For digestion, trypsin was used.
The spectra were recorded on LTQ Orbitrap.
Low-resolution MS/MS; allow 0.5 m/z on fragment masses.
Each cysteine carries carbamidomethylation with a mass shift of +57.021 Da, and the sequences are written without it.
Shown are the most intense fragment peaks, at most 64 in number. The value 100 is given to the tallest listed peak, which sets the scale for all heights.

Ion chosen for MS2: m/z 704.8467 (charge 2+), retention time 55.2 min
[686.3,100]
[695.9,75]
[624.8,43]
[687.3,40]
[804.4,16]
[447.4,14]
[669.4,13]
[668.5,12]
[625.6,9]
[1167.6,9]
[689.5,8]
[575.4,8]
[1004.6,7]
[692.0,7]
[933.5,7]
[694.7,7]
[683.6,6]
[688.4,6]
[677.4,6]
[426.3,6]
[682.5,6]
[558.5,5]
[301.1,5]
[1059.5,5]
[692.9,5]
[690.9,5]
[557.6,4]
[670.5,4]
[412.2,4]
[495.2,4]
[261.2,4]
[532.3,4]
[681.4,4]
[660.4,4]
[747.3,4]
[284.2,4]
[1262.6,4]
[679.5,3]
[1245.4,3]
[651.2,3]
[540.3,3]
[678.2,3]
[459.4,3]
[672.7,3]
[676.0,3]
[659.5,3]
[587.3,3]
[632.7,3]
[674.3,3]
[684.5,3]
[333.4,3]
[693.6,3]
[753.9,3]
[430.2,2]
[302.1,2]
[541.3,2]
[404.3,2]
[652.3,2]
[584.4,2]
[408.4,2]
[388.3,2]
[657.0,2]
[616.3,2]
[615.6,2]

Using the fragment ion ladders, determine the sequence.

Converting the precursor at m/z 704.8467 (2+) to neutral mass gives 1407.679 Da.

y ions: C-terminus first, starting mass water plus a proton (19.018):
y2 333.4: +314.4 = a gap (could be K/Q + W, in either order)
y3 404.3: +70.9 = A
y4 532.3: +128.0 = K/Q
y5 660.4: +128.1 = K/Q
y6 747.3: +86.9 = S
y7 804.4: +57.1 = G
y8 933.5: +129.1 = E
y9 1004.6: +71.1 = A
y10 1167.6: +163.0 = Y
Remainder from the last y ion to MH+: 241.1 = a gap (could be K/Q + L/I, in either order)

From these steps alone: [241.1 Da]YAEGS(K/Q)(K/Q)A[314.4 Da].

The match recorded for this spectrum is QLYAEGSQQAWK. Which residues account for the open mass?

241.1 Da is QL, whose residues add up to 241.143.
314.4 Da is WK, whose residues add up to 314.174.
Total: 1407.678 Da calculated, 1407.679 Da from the precursor.

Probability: 0.99
Peak annotations: 333.4 (y2), 404.3 (y3), 532.3 (y4), 660.4 (y5), 747.3 (y6), 804.4 (y7), 933.5 (y8), 1004.6 (y9), 1167.6 (y10), 575.4 (y10-H2O^2), 388.3 (b3-NH3), 459.4 (b4-NH3), 587.3 (b5-H2O), 1059.5 (b10-NH3), 695.9 (parent-H2O^2)